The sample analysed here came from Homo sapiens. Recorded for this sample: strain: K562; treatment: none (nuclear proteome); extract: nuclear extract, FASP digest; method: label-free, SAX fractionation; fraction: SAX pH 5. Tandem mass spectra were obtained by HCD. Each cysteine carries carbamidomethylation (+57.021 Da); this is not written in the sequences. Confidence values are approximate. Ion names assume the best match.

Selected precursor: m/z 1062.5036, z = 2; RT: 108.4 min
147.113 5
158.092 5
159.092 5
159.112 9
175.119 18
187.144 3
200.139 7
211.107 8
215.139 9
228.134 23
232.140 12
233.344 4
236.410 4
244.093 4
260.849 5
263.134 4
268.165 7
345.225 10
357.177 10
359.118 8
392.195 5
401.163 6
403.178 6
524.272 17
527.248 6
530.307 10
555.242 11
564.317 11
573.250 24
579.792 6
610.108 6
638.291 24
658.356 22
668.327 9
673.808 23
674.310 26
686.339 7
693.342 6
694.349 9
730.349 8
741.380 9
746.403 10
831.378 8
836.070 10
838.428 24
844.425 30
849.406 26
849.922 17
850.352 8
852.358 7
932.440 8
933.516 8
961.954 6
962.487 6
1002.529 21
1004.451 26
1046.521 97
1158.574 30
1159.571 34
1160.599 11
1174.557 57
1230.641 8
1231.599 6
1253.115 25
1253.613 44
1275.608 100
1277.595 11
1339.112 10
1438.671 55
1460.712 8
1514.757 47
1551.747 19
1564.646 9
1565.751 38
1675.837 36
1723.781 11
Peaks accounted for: 175.119 y1 | 232.140 y2 | 345.225 y3 | 530.307 y5 | 658.356 y6 | 844.425 y8 | 1004.451 y9 | 1174.557 y11 | 1275.608 y12 | 1438.671 y13 | 1551.747 y14 | 1723.781 y16 | 215.139 b2 | 573.250 b6 | 686.339 b7 | 849.406 b8 | 158.092 y1-NH3 | 268.165 b3-H2O | 555.242 b6-H2O | 668.327 b7-H2O | 831.378 b8-H2O | 932.440 b9-H2O | 187.144 a2 | 244.093 int(ADG) | 359.118 int(ADGD) | 401.163 int(DGDL)
Sequence: LTADGDLYTLGCGEQGQLGR [99%]
Chemical formula: C88H142N26O33S; Theoretical neutral mass: 2122.9953 Da; Matched intensity: 39%; Bond coverage: 13 of 19; Protein match: Regulator of chromosome condensation (RCC1, P18754); Organism: Homo sapiens; Measured neutral mass: 2122.993 Da; Order not fixed by the main ion series: L1-T2, A3-D4, G5-D6, L10-G11, G13-E14, G16-Q17